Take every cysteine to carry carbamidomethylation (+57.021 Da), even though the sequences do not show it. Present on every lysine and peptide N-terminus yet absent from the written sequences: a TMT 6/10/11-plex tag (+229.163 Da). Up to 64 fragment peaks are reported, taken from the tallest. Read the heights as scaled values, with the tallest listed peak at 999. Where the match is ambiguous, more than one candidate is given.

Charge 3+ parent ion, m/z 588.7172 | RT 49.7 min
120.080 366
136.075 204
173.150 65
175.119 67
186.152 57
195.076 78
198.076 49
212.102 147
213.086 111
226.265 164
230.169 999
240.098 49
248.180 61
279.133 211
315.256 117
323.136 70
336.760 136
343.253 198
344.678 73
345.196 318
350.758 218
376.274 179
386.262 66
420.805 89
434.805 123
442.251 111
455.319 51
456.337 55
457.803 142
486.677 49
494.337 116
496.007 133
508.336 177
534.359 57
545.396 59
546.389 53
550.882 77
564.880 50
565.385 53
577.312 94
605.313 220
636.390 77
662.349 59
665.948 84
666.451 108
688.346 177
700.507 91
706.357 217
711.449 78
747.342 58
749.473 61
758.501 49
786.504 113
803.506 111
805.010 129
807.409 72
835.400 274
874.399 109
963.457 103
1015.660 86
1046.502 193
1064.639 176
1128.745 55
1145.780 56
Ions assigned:
m/z 120.080: F immonium
m/z 136.075: Y immonium
m/z 230.169: tag ion
m/z 279.133: y2+
m/z 315.256: a1+
m/z 343.253: b1+
m/z 350.758: b2++
m/z 434.805: b4++
m/z 508.336: b5++
m/z 564.880: b6++
m/z 565.385: b6++ isotope
m/z 636.390: y3+
m/z 700.507: b2+
m/z 711.449: y8++
m/z 749.473: y4+
m/z 786.504: internal PAFIK
m/z 1015.660: b5+
m/z 1064.639: y7+
m/z 1128.745: b6+
Putative peptide: LKPAFIKPY [almost certain]
Mods: only the fixed ones | Formula: C79[13C]12H145N14[15N]3O17 | Error: -1.1 ppm | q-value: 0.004 | Source protein: Trifunctional enzyme subunit beta, mitochondrial (HADHB, P55084) | Position in protein: 292-300 | Order taken from the database: P3-A4, P8-Y9

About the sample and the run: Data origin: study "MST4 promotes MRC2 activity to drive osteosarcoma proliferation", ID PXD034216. Source organism: Homo sapiens. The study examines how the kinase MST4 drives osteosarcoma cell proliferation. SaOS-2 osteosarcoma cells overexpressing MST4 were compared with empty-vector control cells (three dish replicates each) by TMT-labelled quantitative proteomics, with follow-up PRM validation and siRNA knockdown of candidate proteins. Sample conditions: strain: SaOS-2; material: osteosarcoma cells; tmt mix: MST4 overexpression and empty vector control, three replicates each. Proteolytic enzyme: trypsin. Tandem mass spectra were obtained on Orbitrap Fusion by means of HCD fragmentation.